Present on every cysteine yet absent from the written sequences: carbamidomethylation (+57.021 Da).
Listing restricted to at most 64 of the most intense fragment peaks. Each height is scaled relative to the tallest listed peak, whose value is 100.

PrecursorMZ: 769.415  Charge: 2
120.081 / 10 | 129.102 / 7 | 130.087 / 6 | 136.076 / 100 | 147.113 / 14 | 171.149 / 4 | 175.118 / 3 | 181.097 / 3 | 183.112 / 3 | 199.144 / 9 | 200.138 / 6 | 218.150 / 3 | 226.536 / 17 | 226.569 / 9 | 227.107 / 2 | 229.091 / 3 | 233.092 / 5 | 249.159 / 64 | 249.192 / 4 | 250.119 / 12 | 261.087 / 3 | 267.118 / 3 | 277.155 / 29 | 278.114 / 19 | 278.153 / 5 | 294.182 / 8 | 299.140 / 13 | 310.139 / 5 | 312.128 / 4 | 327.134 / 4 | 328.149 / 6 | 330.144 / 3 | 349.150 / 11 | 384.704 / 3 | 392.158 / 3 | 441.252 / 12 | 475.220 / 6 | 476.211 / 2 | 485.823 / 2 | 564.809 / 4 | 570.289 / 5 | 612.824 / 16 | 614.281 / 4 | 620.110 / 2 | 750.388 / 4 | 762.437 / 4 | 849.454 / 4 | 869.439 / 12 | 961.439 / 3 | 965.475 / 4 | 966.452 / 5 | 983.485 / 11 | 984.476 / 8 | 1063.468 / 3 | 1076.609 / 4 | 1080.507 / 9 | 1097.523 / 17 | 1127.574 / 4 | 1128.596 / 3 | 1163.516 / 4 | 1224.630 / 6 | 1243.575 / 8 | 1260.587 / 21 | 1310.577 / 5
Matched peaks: 129.102 -> y1-H2O | 130.087 -> y1-NH3 | 136.076 -> Y immonium | 147.113 -> y1 | 250.119 -> a2 | 261.087 -> b2-NH3 | 278.114 -> b2 | 349.150 -> b3 | 762.437 -> y7
Peptide: NYALLNSSINTLSK 90%
Molecular formula: C67H112N18O23 | Matched intensity: 30% | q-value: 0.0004
Likely co-fragmented peptide: IYYNNTPTEFFK [z=2] - 277.155 -> b2 | 294.182 -> y2 | 441.252 -> y3 | 570.289 -> y4 | 869.439 -> y7 | 983.485 -> y8 | 1097.523 -> y9 | 1260.587 -> y10

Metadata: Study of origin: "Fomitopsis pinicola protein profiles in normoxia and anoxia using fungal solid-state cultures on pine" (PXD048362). Organism of origin: Fomitopsis pinicola. Digestion protease: trypsin. Spectrometer: Orbitrap Exploris 480.